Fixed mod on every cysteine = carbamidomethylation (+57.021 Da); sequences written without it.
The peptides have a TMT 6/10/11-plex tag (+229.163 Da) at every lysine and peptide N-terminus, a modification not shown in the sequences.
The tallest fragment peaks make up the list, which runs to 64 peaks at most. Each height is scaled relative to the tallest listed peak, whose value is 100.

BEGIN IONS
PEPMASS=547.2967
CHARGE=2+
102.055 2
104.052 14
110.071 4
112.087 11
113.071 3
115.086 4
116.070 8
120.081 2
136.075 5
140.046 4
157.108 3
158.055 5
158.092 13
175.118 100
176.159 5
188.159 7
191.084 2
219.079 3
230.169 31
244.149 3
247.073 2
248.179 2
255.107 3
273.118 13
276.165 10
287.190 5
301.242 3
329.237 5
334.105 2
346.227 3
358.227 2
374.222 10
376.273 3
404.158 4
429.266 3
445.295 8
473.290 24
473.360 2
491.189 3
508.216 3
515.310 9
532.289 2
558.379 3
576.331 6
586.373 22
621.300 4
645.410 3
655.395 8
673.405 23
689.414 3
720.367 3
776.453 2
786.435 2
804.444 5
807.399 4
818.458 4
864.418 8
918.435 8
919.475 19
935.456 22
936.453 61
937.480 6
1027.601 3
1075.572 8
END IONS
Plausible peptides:
  GSVLSMDR | 99%
PTMs: only the fixed ones
Calculated mass: 1092.5800 Da
Precursor error: -1.1 ppm
Matched intensity: 61%
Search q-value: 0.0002
Protein: Diacylglycerol kinase (NEMVEDRAFT_v1g184530, A7S1H8)
Taxon: Nematostella vectensis
Assigned peaks: 104.052 (immonium M); 112.087 (immonium R-NH3); 157.108 (y1-H2O); 158.092 (y1-NH3); 175.118 (y1); 191.084 (SM-CO internal); 219.079 (SM internal); 230.169 (tag ion); 247.073 (MD internal); 273.118 (y2-NH3); 287.190 (b1); 334.105 (SMD internal); 346.227 (a2); 374.222 (b2); 404.158 (y3-NH3); 445.295 (a3); 473.290 (b3); 491.189 (y4-NH3); 508.216 (y4); 558.379 (a4); 586.373 (b4); 621.300 (y5); 645.410 (a5); 655.395 (b5-H2O); 673.405 (b5); 720.367 (y6); 776.453 (a6); 786.435 (b6-H2O); 804.444 (b6); 807.399 (y7); 919.475 (b7)

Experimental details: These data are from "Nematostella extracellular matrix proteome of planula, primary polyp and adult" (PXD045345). Taxon: Nematostella vectensis. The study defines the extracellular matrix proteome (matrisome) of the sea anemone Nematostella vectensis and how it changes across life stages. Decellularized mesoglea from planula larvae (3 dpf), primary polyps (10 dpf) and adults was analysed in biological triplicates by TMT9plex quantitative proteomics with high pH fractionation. Sample conditions: material: decellularized mesoglea (extracellular matrix). Digested with trypsin. The mass spectrometer used for acquisition was Q Exactive.